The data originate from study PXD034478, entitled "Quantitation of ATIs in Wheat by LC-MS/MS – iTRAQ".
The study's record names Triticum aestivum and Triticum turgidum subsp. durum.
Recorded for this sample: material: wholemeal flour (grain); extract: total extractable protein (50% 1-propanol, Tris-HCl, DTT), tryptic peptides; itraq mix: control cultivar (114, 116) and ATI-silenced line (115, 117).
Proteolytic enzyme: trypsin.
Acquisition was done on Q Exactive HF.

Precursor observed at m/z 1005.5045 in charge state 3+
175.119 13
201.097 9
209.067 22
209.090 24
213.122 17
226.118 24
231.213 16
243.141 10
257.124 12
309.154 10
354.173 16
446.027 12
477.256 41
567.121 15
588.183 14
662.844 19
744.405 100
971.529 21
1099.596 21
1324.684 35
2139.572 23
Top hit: (itraq4)-FGQPQQQQGQSFGQPQQQVPVEIMR (0.90)
Mods: an iTRAQ 4-plex tag on the N-terminus
Calculated monoisotopic mass: 3013.4950 Da
Intensity explained: 64%
Bond coverage: 6 of 24
Assigned peaks:
175.119  y1
744.405  y6
971.529  y8
1099.596  y9
1324.684  y11
662.844  y11^2
477.256  b3
226.118  internal-QP
257.124  internal-QQ
354.173  internal-QPQ